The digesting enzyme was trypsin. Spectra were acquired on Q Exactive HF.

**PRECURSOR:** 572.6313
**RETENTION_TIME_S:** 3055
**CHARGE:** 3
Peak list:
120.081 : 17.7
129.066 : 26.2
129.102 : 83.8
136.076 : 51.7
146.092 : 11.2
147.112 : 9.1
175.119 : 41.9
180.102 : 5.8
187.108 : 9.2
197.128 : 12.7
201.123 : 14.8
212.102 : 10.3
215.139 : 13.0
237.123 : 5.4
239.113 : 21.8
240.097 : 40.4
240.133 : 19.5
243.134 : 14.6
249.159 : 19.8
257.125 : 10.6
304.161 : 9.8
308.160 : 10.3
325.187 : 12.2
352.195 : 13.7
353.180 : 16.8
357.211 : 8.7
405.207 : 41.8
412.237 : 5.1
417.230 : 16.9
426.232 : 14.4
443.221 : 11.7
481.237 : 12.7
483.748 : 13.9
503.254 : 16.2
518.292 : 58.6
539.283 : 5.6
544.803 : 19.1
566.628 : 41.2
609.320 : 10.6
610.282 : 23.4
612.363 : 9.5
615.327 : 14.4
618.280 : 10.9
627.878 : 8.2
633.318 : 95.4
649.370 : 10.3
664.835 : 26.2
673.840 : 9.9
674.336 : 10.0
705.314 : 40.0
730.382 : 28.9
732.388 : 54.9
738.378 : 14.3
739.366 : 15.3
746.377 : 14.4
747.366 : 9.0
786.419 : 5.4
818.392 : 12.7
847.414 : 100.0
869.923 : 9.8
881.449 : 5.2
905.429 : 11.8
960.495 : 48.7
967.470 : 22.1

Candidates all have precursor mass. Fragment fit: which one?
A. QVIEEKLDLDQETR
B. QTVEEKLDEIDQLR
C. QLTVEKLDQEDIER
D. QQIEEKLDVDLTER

(D)
Matched fragment ions of the b and y series: 2 for A, 1 for B, 2 for C and 13 for D.

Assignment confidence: very strong
Annotation:
175.119	y1
197.128	int LT-H2O
215.139	int LT
239.113	b2-H2O
240.097	b2-NH3
243.134	int IE
257.125	b2
304.161	y2
308.160	y5-H2O^2
352.195	b3-H2O
353.180	b3-NH3
357.211	int KLD
405.207	y3
426.232	b7-H2O^2
481.237	b4-H2O
483.748	b8-H2O^2
518.292	y4
544.803	y9^2
566.628	prec-H2O^3
609.320	y10^2
610.282	b5-H2O
633.318	y5
664.835	y11-H2O^2
673.840	y11^2
674.336	y11^2+i
730.382	y12^2
732.388	y6
738.378	b6-H2O
739.366	b6-NH3
847.414	y7
960.495	y8
967.470	b8-NH3